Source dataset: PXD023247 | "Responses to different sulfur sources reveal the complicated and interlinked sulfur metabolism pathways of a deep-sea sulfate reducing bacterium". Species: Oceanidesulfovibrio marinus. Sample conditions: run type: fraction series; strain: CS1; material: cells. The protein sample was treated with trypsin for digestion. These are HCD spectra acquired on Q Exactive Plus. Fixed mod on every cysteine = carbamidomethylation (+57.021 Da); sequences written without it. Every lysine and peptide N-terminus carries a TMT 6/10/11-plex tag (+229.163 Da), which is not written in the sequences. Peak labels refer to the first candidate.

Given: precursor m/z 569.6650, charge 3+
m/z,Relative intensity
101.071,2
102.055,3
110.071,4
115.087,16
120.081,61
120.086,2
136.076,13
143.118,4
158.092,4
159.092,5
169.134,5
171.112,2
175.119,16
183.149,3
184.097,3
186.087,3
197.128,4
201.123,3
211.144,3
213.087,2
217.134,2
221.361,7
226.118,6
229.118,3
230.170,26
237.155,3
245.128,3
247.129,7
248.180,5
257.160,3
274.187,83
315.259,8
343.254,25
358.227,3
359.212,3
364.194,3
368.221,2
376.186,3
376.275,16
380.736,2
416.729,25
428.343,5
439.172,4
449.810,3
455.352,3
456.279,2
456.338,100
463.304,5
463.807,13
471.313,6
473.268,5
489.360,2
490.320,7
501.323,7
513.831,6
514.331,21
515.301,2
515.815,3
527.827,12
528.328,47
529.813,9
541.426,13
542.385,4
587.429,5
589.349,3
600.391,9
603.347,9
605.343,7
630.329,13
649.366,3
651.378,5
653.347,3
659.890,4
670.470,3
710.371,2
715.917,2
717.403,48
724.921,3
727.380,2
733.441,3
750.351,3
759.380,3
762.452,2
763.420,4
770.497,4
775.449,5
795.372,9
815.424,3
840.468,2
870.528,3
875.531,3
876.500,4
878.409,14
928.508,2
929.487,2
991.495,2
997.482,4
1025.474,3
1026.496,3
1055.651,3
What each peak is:
- 175.119: y_1+
- 274.187: y_2+
- 649.366: y_5+
- 762.452: y_6+
- 875.531: y_7+
- 237.155: b_2++
- 359.212: b_4++
- 416.729: b_5++
- 473.268: b_6++
- 529.813: b_7++
- 603.347: b_8++
- 659.890: b_9++
- 717.403: b_10++
- 158.092: y_1-NH3+
- 257.160: y_2-NH3+
- 456.279: b_2-NH3+
- 815.424: b_5-NH3+
- 928.508: b_6-NH3+
- 651.378: b_9-NH3++
- 376.186: internal FDI
- 120.081: Imm-F
- 230.170: tag ion
Assignment: SRPFDIIFLDVR (firm)
PTMs: only the fixed ones; Explained intensity: 37%; Bonds covered: 9 of 11; Protein: Sigma-54-dependent Fis family transcriptional regulator (DQK91_11415, A0A6P1ZJ91); Residues: 43-54; Precursor neutral mass: 1705.973 Da; Residues the ladder does not order: S1-R2, P3-F4